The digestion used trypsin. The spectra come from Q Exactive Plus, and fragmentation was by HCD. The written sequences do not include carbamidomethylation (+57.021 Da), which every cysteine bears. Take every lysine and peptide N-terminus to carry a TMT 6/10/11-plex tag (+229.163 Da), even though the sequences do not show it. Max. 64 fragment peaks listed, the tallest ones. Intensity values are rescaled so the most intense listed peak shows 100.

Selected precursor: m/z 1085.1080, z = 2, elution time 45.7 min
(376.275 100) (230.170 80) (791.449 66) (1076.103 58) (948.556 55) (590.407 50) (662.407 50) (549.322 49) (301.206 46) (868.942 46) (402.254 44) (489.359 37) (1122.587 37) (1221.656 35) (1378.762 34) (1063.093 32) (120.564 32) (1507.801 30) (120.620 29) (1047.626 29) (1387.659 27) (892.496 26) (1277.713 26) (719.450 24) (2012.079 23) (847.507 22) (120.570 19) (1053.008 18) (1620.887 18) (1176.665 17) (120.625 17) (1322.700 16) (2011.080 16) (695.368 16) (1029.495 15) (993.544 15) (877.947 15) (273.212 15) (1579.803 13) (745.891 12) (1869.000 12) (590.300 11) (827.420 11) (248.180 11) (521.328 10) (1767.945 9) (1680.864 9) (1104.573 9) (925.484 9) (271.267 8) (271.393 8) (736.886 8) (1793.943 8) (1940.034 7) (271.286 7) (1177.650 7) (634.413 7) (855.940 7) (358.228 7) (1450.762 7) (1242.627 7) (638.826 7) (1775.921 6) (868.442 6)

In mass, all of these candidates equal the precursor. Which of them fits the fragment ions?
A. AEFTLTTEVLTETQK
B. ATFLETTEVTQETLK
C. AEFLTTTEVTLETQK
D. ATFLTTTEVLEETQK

Chosen: B (ATFLETTEVTQETLK).

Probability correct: 99%
Fragment assignments: 230.170 is tag ion, 273.212 is a1, 301.206 is b1, 376.275 is y1, 402.254 is b2, 489.359 is y2, 521.328 is a3, 549.322 is b3, 590.407 is y3, 634.413 is a4, 662.407 is b4, 719.450 is y4, 745.891 is y11-NH3 2+, 791.449 is b5, 847.507 is y5, 892.496 is b6, 948.556 is y6, 993.544 is b7, 1047.626 is y7, 1076.103 is parent-H2O 2+, 1104.573 is b8-H2O, 1122.587 is b8, 1176.665 is y8, 1221.656 is b9, 1277.713 is y9, 1322.700 is b10, 1378.762 is y10, 1450.762 is b11, 1507.801 is y11, 1579.803 is b12, 1620.887 is y12, 1680.864 is b13, 1767.945 is y13, 1775.921 is b14-H2O, 1793.943 is b14, 1869.000 is y14